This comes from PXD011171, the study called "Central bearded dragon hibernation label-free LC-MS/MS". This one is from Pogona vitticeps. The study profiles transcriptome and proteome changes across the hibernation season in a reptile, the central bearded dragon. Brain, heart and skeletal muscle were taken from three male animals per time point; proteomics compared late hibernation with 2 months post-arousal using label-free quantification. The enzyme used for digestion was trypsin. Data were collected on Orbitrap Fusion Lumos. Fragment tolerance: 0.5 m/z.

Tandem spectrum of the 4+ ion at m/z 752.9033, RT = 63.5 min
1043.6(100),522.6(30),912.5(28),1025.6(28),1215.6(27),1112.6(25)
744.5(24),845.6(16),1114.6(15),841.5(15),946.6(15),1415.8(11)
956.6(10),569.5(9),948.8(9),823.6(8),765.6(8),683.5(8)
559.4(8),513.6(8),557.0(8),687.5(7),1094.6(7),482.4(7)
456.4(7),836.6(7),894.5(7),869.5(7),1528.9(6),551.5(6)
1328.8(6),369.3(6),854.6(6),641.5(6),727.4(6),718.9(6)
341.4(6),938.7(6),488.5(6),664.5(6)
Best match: GVDPSKVASALSPDGVLSITAPTTGQAALER
Confidence in the match: firm, 99%
Other contenders: none
Elemental formula: C129H218N36O46 | Calculated monoisotopic mass: 3007.5826 Da | Precursor error: +0.5 ppm | Explained intensity: 80% | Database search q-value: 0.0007 | Protein: Heat shock protein beta-6 (HSPB6, A0A6J0VBQ9) | Residues: 126-156
Interpreted peaks: b4 (369.3) | b5 (456.4) | y4 (488.5) | y10^2 (522.6) | b12^2 (557.0) | y5 (559.4) | b7 (683.5) | y6 (687.5) | y7-17 (727.4) | y7 (744.5) | b9-18 (823.6) | b9 (841.5) | y8 (845.6) | b10-18 (894.5) | b10 (912.5) | y9 (946.6) | b11 (1025.6) | y10 (1043.6) | b12-18 (1094.6) | b12 (1112.6) | y11 (1114.6) | y12 (1215.6) | y13 (1328.8) | y14 (1415.8) | y15 (1528.9)